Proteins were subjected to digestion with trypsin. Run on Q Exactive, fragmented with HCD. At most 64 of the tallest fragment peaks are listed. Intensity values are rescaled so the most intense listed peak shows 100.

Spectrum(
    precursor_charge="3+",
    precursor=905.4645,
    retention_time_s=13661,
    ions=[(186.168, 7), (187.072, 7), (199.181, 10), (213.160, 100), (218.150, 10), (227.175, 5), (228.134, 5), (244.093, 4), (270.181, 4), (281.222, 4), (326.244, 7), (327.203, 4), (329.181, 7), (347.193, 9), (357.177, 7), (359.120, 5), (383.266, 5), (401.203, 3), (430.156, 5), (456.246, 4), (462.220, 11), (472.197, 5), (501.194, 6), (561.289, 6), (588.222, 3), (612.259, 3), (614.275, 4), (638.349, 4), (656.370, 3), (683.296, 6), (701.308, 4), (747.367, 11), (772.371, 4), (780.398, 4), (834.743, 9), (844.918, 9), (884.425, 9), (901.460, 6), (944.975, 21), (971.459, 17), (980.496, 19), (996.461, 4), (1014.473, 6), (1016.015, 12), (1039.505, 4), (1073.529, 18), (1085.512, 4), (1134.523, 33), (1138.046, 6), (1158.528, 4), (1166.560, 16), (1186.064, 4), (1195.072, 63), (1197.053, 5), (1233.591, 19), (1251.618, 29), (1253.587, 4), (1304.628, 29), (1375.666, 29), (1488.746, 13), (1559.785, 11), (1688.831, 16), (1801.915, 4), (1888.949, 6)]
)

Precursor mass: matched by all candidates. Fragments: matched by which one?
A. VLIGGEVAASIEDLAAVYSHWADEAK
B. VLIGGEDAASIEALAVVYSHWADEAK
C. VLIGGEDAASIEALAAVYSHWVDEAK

VLIGGEDAASIEALAAVYSHWVDEAK, choice C. b and y ions matched to peaks: 11 for A, 24 for B and 30 for C.

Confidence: 99%
Annotation: 213.160 is b2, 1195.072 is y23^2, 1134.523 is y9, 1251.618 is y24^2, 1304.628 is y11, 1375.666 is y12, 944.975 is y17^2, 980.496 is y18^2, 1233.591 is y10, 1073.529 is y20^2, 971.459 is y8, 1166.560 is y22^2, 1688.831 is y15, 1488.746 is y13, 1016.015 is y19^2, 1559.785 is y14, 747.367 is y6, 462.220 is y4, 218.150 is y2, 199.181 is internal LI-CO, 347.193 is y3, 884.425 is y7, 834.743 is y24^3, 844.918 is y15^2, 329.181 is y3-H2O, 357.177 is internal IGGE, 187.072 is internal GE, 326.244 is b3, 561.289 is y5, 1138.046 is y21^2, 901.460 is y16^2, 1888.949 is y17, 359.120 is internal GGED, 383.266 is b4, 227.175 is internal LI, 228.134 is internal IGG, 244.093 is internal GGE, 1801.915 is y16, 327.203 is internal ALAA, 1186.064 is y23-H2O^2, 780.398 is y14^2, 401.203 is internal ASIE